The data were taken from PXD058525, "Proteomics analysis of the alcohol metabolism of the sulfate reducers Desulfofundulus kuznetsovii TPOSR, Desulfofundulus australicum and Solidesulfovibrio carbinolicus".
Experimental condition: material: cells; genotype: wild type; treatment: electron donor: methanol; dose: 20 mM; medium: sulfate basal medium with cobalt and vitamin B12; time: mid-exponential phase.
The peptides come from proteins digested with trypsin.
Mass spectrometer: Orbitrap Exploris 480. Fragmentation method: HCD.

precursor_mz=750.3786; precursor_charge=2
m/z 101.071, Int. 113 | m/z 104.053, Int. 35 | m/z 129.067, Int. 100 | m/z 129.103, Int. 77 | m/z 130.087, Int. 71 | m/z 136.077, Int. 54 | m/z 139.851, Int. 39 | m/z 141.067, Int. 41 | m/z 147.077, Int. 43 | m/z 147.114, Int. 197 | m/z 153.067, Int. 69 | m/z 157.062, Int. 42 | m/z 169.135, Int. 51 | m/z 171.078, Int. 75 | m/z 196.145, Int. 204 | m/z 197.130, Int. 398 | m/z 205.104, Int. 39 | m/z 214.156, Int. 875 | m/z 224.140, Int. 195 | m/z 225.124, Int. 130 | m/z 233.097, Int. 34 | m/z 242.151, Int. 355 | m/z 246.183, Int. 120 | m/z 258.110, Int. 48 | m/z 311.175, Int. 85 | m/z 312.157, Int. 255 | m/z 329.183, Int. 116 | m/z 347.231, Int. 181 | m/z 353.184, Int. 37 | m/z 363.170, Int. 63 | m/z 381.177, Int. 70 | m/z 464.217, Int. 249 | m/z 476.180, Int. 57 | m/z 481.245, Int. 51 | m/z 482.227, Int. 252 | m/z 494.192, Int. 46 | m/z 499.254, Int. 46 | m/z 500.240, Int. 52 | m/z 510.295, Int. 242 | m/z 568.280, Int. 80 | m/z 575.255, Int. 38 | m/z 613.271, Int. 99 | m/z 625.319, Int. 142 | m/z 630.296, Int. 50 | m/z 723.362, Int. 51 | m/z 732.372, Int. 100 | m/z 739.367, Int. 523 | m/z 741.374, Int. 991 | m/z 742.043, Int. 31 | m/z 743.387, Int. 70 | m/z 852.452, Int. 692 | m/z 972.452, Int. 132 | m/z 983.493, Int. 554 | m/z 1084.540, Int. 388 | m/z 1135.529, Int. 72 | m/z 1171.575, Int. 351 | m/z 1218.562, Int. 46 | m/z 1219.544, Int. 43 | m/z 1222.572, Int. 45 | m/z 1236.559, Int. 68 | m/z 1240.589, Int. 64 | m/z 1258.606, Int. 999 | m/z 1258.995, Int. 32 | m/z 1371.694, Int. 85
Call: QLSSTMLNDYTVK (near certain)
Modifications: none | Elemental formula: C64H106N16O23S | Calculated mass: 1498.7337 Da | Precursor error: +5.9 ppm | Intensity explained: 76% | Cleavages seen: 12 of 12 | Precursor neutral mass: 1498.743 Da
Matched peaks:
  1258.606 y11
  741.374 prec-H2O++
  214.156 a2
  852.452 y7
  983.493 y8
  739.367 y6
  1084.540 y9
  242.151 b2
  1171.575 y10
  312.157 b3-NH3
  510.295 y4
  147.114 y1
  224.140 b2-H2O
  347.231 y3
  625.319 y5
  972.452 b9-H2O
  225.124 b2-NH3
  246.183 y2
  329.183 b3
  101.071 a1
  1371.694 y12
  311.175 b3-H2O
  129.103 y1-H2O
  130.087 y1-NH3
  1236.559 b11-H2O
  1240.589 y11-H2O
  136.077 imm Y
  500.240 b5-NH3
  630.296 b6-H2O
  494.192 internal-NDYT
  499.254 b5-H2O
  205.104 internal-TM-CO
  104.053 imm M
  233.097 internal-TM